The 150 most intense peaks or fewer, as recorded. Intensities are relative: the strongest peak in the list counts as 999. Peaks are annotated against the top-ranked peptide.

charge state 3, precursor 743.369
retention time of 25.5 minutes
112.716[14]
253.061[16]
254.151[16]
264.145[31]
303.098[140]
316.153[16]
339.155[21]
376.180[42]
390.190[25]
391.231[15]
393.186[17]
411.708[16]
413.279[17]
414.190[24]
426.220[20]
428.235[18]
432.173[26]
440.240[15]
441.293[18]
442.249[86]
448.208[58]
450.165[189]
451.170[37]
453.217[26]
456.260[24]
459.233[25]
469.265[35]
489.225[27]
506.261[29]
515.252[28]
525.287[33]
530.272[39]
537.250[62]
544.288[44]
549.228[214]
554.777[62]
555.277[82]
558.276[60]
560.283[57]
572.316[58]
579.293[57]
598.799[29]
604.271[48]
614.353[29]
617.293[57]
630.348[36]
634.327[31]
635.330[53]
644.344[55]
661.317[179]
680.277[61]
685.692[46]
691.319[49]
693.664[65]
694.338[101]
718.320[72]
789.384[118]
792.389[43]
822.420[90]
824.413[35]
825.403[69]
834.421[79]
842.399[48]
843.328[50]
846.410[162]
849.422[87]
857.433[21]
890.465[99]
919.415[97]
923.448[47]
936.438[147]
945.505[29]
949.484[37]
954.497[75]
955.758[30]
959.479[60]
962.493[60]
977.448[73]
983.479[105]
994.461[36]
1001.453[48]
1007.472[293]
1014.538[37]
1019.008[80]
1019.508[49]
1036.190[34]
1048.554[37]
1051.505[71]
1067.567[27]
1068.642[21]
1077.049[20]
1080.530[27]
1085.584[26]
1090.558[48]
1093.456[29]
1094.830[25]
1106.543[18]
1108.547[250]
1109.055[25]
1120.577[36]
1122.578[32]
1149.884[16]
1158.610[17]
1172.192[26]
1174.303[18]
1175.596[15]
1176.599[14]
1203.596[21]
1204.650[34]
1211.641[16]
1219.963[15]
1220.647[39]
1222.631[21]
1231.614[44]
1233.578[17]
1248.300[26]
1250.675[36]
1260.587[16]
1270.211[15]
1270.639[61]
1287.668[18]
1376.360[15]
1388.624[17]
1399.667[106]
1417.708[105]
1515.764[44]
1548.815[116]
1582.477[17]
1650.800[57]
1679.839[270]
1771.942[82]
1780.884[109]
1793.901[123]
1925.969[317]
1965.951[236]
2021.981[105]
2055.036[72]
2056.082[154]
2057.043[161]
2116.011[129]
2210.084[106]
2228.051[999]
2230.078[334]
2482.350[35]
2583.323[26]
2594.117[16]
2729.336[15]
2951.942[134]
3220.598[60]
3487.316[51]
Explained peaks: b2 303.098 | y6-NH3++ 339.155 | y3 391.231 | y7++ 411.708 | b3 450.165 | b3 13C 451.170 | MKQA internal 459.233 | b4 549.228 | y11++ 554.777 | y11++ 13C 555.277 | y5 579.293 | b5 680.277 | y6 694.338 | y7 822.420 | b15++ 825.403 | b7-NH3 919.415 | y8 923.448 | b7 936.438 | y18-H2O++ 954.497 | b18++ 983.479 | b8 1007.472 | y19-H2O++ 1019.008 | y19-H2O++ 13C 1019.508 | y10 1051.505 | y11-H2O 1090.558 | y11 1108.547 | y12-H2O 1203.596 | y15 1548.815 | y16 1679.839 | y18 1925.969 | b18 1965.951 | y19 2055.036
Likeliest peptide: [Acetyl]-MEFVMKQALGGATKDMGKML
Assignment confidence: 99%
Elemental formula: C96H162N24O28S4 | Calculated monoisotopic mass: 2227.0873 Da | Intensity explained: 34% | Bonds covered: 15 of 19 | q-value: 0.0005 | Source protein: Complexin-1 (Cplx1, P63040) | Taxon: Mus musculus | Neutral mass: 2227.085 Da

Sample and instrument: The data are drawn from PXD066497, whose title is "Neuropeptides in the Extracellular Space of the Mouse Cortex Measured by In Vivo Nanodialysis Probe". The sample is from Mus musculus. Enzyme: none (no digestion step). The data come from timsTOF Pro.